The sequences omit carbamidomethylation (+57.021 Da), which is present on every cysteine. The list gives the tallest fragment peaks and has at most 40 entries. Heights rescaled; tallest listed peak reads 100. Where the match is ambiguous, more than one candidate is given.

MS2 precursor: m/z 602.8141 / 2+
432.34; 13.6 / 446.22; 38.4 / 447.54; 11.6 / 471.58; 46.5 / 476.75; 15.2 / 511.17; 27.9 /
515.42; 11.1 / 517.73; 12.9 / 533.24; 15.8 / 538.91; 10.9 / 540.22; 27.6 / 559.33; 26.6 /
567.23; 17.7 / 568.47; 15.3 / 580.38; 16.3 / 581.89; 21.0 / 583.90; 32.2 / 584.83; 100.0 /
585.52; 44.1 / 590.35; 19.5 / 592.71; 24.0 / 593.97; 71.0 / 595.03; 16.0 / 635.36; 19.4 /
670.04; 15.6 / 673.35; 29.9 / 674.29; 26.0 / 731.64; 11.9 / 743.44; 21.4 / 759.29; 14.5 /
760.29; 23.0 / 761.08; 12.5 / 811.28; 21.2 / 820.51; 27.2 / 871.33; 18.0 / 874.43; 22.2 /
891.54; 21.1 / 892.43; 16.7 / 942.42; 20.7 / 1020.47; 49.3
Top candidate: ALEAFNLDPSK (confidence 0.99)
Calculated mass: 1203.6136 Da; Error: +0.1 ppm; Share of listed intensity explained: 30%; Stretches of unproven order: A1-L2, P9-K11
Fragment ions: y4 (446.22), y5 (559.33), precursor-H2O++ (593.97), y6 (673.35), b7 (759.29), y7 (820.51), b8 (874.43), y8 (891.54), y9 (1020.47)

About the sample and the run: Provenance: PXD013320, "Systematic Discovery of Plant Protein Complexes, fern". The analysed material came from Ceratopteris richardii. Conditions of this sample: run type: fraction series; material: frond extract; extract: native extract, size exclusion chromatography. The proteins had been digested by trypsin. Instrument | Orbitrap Fusion. Low-resolution MS/MS; allow 0.5 m/z on fragment masses.